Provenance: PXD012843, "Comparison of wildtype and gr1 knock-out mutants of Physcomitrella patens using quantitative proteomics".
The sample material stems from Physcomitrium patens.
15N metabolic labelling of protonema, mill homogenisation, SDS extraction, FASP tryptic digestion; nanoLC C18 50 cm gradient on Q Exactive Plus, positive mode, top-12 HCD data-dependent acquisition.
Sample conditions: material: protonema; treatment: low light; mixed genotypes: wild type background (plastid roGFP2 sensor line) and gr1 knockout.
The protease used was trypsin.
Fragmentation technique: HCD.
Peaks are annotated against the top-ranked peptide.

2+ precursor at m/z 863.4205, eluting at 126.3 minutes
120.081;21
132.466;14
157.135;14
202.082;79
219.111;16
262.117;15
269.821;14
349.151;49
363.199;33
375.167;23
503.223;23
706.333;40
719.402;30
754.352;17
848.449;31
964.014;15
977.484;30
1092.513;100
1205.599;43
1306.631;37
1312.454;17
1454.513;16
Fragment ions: 120.08 -> imm. F, 202.08 -> b2, 219.11 -> int. FA, 262.12 -> int. NF, 349.15 -> b3, 363.20 -> y3, 503.22 -> b5-H2O, 719.40 -> y7, 848.45 -> y8, 977.48 -> y9, 1092.51 -> y10, 1205.60 -> y11, 1306.63 -> y12
Call: SNFATIDEETGVVTSR [99%]
Molecular formula: C72H116N20O29 | Monoisotopic mass: 1724.8217 Da | Precursor error: +2.7 ppm | Cleavages seen: 9 of 15 | Source protein: Metalloenzyme domain-containing protein (LOC112287850, A9S3E7) | Location: 103-118 | Protein's organism: Physcomitrium patens